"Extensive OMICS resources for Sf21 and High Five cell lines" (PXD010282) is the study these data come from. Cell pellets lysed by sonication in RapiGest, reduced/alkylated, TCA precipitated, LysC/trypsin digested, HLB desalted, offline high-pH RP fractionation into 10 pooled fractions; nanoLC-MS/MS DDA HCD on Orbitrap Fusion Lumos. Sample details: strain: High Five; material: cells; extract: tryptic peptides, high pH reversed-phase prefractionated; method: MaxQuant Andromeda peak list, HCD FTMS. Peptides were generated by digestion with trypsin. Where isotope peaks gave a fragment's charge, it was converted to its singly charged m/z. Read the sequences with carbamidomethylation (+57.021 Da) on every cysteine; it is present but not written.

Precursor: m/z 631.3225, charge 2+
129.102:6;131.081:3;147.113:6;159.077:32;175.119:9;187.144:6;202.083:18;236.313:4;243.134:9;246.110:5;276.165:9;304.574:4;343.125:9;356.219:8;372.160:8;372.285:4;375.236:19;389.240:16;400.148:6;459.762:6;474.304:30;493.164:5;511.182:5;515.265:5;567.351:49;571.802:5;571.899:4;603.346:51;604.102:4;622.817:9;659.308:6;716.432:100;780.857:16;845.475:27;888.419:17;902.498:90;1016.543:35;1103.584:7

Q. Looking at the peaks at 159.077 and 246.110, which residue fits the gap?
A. Observed 87.033, residue mass 87.032, matched to serine (S).

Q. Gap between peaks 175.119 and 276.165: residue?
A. The gap equals 101.046 and corresponds to threonine (T), which has a residue mass of 101.048.

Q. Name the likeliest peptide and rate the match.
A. TGSNGELEVVTR
P(correct): 99%

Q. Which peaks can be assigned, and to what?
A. y6 at 716.43 | y8 at 902.50 | y5 at 603.35 | y9 at 1016.54 | b2 at 159.08 | y4 at 474.30 | y7 at 845.48 | y3 at 375.24 | int. SN at 202.08 | y1 at 175.12 | int. EL at 243.13 | b4-NH3 at 343.13 | p-NH3++ at 622.82 | y2 at 276.17 | y10 at 1103.58 | b7 at 659.31 | b5-NH3 at 400.15 | y11-H2O++ at 571.80 | b3 at 246.11 | a2 at 131.08